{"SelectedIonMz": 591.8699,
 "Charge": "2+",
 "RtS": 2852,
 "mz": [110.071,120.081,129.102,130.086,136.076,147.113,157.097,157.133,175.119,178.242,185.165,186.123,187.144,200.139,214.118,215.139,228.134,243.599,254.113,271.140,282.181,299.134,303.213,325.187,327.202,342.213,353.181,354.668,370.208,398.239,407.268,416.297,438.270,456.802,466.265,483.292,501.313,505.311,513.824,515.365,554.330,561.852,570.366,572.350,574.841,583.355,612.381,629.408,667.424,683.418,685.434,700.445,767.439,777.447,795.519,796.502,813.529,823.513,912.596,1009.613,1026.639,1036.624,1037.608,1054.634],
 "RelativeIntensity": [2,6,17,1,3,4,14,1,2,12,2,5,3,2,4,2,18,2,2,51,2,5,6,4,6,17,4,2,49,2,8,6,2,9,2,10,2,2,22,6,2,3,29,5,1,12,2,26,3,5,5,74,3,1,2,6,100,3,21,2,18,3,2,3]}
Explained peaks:
m/z 147.113: y1
m/z 303.213: y2
m/z 416.297: y3
m/z 515.365: y4
m/z 629.408: y5
m/z 700.445: y6
m/z 813.529: y7
m/z 407.268: y7++
m/z 912.596: y8
m/z 456.802: y8++
m/z 1026.639: y9
m/z 513.824: y9++
m/z 157.097: b1
m/z 271.140: b2
m/z 370.208: b3
m/z 483.292: b4
m/z 554.330: b5
m/z 767.439: b7
m/z 1036.624: b9
m/z 130.086: y1-NH3
m/z 612.381: y5-NH3
m/z 683.418: y6-NH3
m/z 796.502: y7-NH3
m/z 1009.613: y9-NH3
m/z 505.311: y9-NH3++
m/z 254.113: b2-NH3
m/z 353.181: b3-NH3
m/z 466.265: b4-NH3
m/z 129.102: a1
m/z 342.213: a3
m/z 583.355: precursor-NH3++
m/z 186.123: int(NV-CO)
m/z 214.118: int(NV)
m/z 327.202: int(NVL)
m/z 398.239: int(NVLA)
Suggested sequence: [+43.0058]-LNVLANVIRK
Assignment confidence: good, 85%
Chemical formula: C52H95N17O14
Bonds covered: 9 of 9
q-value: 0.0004
Stretches of unproven order: none

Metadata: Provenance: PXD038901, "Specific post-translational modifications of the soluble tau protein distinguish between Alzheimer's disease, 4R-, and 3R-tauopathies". Biological source: Homo sapiens. Recorded for this sample: material: post mortem brain cortex. Digestion protease: trypsin. Acquisition details: instrument Orbitrap Fusion Lumos, fragmentation HCD.